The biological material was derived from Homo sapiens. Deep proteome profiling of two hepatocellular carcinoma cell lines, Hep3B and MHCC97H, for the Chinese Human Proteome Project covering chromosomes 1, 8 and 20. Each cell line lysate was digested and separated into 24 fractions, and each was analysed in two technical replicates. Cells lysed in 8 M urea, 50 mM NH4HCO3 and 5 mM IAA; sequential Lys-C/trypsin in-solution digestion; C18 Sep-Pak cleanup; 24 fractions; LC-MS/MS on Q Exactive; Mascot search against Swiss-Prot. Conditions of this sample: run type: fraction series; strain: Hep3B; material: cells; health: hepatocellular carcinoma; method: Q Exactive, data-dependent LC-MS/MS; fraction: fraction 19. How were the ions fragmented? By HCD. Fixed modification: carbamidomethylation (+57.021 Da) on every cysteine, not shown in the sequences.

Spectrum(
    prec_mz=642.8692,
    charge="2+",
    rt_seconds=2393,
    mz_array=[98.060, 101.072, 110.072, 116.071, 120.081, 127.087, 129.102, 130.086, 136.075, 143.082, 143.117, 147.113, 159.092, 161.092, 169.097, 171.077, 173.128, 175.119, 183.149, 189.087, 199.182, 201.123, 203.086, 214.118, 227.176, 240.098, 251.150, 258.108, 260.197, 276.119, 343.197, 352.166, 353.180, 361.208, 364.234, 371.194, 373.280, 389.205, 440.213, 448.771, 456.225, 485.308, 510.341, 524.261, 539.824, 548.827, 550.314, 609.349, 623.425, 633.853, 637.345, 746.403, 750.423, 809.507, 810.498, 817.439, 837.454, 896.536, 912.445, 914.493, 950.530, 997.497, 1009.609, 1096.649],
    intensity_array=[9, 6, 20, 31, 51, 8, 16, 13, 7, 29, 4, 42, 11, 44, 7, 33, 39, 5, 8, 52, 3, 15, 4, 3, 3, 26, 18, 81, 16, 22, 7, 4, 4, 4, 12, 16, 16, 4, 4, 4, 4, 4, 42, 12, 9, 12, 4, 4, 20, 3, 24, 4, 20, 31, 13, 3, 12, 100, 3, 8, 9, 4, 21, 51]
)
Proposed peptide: STSLSWIHLLK (high, 99%)
Calculated mass: 1283.7238 Da
Taxon: Homo sapiens
Precursor neutral mass: 1283.724 Da
Residues whose order the peaks leave open: S1-T2
Fragment ions:
110.07 → immonium H
129.10 → y1-18
130.09 → y1-17
147.11 → y1
159.09 → immonium W
161.09 → a2
171.08 → b2-18
173.13 → internal-SL-28
189.09 → b2
199.18 → internal-LL-28
201.12 → internal-SL
227.18 → internal-LL
251.15 → internal-IH
258.11 → b3-18
260.20 → y2
276.12 → b3
361.21 → a4
364.23 → internal-IHL
371.19 → b4-18
373.28 → y3
389.21 → b4
448.77 → y7^2
510.34 → y4
524.26 → internal-SWIH
539.82 → y9-18^2
548.83 → y9^2
550.31 → internal-WIHL
623.43 → y5
809.51 → y6
896.54 → y7
912.45 → b8
1009.61 → y8
1096.65 → y9